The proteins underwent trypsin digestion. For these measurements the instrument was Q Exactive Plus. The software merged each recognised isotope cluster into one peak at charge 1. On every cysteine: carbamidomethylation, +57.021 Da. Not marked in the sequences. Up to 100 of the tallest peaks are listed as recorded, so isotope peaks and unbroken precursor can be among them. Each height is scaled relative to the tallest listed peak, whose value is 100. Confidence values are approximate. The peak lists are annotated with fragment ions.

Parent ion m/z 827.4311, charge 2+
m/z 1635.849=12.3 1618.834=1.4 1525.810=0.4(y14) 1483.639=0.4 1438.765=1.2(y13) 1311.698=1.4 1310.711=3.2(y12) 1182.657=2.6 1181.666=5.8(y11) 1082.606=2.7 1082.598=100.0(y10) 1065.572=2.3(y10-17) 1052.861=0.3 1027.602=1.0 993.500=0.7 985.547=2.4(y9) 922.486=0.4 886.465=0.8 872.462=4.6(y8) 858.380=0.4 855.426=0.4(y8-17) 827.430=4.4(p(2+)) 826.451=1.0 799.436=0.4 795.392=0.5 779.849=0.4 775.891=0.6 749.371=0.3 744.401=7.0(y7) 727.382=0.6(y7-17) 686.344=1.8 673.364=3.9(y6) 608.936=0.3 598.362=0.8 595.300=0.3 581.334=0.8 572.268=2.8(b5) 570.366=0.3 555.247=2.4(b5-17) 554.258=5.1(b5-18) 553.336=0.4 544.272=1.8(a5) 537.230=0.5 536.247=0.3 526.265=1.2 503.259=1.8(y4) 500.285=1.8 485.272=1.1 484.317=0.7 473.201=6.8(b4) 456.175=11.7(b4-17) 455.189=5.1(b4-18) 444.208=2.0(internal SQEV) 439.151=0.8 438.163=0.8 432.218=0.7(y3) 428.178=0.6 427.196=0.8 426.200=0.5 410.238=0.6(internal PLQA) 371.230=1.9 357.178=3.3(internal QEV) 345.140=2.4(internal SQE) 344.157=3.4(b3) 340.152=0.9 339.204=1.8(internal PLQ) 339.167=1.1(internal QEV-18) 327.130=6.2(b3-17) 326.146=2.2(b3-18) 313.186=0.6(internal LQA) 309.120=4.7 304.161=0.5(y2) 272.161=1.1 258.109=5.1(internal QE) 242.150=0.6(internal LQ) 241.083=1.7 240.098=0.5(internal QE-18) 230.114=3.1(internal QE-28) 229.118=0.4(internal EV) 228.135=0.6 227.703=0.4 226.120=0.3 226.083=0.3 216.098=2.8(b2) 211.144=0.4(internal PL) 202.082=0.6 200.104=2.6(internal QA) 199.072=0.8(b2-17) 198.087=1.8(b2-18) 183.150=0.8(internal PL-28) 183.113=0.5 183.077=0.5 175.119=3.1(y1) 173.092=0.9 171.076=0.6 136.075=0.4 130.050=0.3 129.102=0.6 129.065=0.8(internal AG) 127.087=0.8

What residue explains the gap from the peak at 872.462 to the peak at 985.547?
That is a gap of 113.085, so it matches leucine or isoleucine (L/I) (residue mass 113.084).

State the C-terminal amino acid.
Arginine, symbol R.

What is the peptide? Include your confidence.
QSQEVPLQAGLAQER, near certain, 99%